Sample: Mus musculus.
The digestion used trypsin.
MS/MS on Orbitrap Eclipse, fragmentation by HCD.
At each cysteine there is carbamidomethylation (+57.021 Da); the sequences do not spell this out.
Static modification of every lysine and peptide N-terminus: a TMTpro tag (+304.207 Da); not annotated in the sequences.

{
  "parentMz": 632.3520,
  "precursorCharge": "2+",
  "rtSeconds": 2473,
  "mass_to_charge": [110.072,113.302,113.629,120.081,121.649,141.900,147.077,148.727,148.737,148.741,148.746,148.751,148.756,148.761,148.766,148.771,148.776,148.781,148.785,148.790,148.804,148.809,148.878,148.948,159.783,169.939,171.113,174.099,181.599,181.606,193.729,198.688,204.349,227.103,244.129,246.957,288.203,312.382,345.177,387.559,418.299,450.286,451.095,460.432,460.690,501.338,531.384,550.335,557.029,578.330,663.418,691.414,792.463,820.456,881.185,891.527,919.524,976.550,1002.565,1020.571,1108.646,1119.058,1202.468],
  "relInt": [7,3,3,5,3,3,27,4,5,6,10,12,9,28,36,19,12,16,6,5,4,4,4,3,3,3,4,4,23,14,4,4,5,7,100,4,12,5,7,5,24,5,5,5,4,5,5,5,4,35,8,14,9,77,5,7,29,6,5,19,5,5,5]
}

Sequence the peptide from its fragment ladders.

The 2+ precursor ion, m/z 632.3520, has neutral mass 1262.689 Da.

Series: y; read from: C-terminus; start: water plus a proton (19.018):
y1 147.077: +128.059 = Q
y2 244.129: +97.052 = P
y3 345.177: +101.048 = T
Last y ion to MH+: 918.52 = a gap, not read here

The b-ion series, read from the N-terminus, with a start of 1.007 (one proton):
b1 418.299: +417.292 = L/I with the terminal +304.21
b2 578.330: +160.031 = C(+57.02)
b3 691.414: +113.084 = L/I
b4 820.456: +129.042 = E
b5 919.524: +99.068 = V
b6 1020.571: +101.047 = T
From the end of the b ladder to the whole peptide (MH+, less water): 225.12 = perhaps P + Q (order unknown)

The sequence assigned to this spectrum is LCIEVTPQ, and its computed mass is 1262.687 Da. The ladders do not distinguish L from I.

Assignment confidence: firm, 99%
Fragment assignments:
147.077: y1
227.103: y2-17
244.129: y2
345.177: y3
418.299: b1
550.335: a2
578.330: b2
663.418: a3
691.414: b3
792.463: a4
820.456: b4
891.527: a5
919.524: b5
1002.565: b6-18
1020.571: b6